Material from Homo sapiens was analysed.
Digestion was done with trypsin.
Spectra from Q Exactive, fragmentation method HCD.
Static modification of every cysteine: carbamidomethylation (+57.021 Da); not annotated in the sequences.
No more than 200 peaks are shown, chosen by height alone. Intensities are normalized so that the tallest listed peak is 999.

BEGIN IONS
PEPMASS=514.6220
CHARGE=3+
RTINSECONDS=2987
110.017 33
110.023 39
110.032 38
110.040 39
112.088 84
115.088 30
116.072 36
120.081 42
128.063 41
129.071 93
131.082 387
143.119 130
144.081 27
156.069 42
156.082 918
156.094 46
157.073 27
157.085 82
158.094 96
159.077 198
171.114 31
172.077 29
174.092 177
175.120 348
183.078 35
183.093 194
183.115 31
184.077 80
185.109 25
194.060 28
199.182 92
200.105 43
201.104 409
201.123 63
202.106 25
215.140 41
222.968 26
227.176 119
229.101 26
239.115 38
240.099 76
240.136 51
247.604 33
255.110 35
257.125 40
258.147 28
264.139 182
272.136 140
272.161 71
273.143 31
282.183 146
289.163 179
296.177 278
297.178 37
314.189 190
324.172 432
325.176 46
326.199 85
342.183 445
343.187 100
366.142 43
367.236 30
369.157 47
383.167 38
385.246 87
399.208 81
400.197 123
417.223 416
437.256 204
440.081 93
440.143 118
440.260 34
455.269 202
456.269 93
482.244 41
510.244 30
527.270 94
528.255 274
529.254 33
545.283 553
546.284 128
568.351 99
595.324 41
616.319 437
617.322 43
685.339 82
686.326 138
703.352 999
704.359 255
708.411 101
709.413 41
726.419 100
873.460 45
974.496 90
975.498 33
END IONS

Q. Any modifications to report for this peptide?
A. Yes. On the peptide: acetylation on the N-terminus.

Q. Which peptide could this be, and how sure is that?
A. (+42.01)-WLLLTGISAQQNR
Estimated probability: 90%
Lower-ranked matches: n/a

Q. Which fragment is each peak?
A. 175.120 [y1], 289.163 [y2], 417.223 [y3], 545.283 [y4], 273.143 [y4^2], 616.319 [y5], 703.352 [y6], 873.460 [y8], 974.496 [y9], 229.101 [b1], 342.183 [b2], 455.269 [b3], 568.351 [b4], 726.419 [b6], 158.094 [y1-NH3], 272.136 [y2-NH3], 400.197 [y3-NH3], 527.270 [y4-H2O], 528.255 [y4-NH3], 685.339 [y6-H2O], 686.326 [y6-NH3], 324.172 [b2-H2O], 437.256 [b3-H2O], 708.411 [b6-H2O], 201.104 [a1], 314.189 [a2], 131.082 [int. TG-CO], 143.119 [int. GI-CO], 159.077 [int. TG], 171.114 [int. GI], 183.115 [int. IS-H2O], 199.182 [int. LL-CO], 200.105 [int. AQ], 201.123 [int. IS], 215.140 [int. LT], 227.176 [int. LL], 240.136 [int. GIS-H2O], 257.125 [int. QQ], 258.147 [int. GIS], 272.161 [int. LTG], 385.246 [int. LLTG], 112.088 [imm(R-NH3)], 202.106 [a1 13C], 325.176 [b2-H2O 13C], 343.187 [b2 13C], 456.269 [b3 13C], 529.254 [y4-NH3 13C], 546.284 [y4 13C], 617.322 [y5 13C], 704.359 [y6 13C], 709.413 [b6-H2O 13C], 975.498 [y9 13C]